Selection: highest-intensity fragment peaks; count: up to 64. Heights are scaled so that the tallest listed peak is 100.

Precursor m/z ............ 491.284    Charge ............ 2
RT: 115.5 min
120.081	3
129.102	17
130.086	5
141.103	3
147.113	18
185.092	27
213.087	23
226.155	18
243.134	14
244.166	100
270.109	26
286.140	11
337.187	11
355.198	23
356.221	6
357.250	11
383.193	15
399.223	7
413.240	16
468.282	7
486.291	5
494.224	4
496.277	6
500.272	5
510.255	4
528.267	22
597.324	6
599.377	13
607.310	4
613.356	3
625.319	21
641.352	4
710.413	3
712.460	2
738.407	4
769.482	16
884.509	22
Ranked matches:
* PDGILEIPK | 99%
Molecular formula: C45H76N10O14 | Calculated monoisotopic mass: 980.5542 Da | Intensity explained: 89% | Bonds covered: 8 of 8 | Taxon: Homo sapiens | Observed mass: 980.553 Da
Annotated peaks:
129.102: y1-H2O
130.086: y1-NH3
147.113: y1
185.092: a2
213.087: b2
226.155: y2-H2O
243.134: internal LE
244.166: y2
270.109: b3
286.140: internal DGI
355.198: a4
356.221: internal ILE
357.250: y3
383.193: b4
399.223: internal DGIL
413.240: internal GILE
468.282: y4-H2O
486.291: y4
496.277: b5
597.324: a6
599.377: y5
607.310: b6-H2O
625.319: b6
710.413: a7
712.460: y6
738.407: b7
769.482: y7
884.509: y8

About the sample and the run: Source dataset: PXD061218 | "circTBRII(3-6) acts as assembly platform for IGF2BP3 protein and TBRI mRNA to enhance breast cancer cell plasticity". Sample from Homo sapiens. Sample conditions: strain: MDA-MB-231; material: cell lysate; extract: RNA pull-down with biotinylated antisense probe, on-bead tryptic digest. Cleaved with trypsin. Instrument and fragmentation method: Orbitrap Exploris 480, HCD.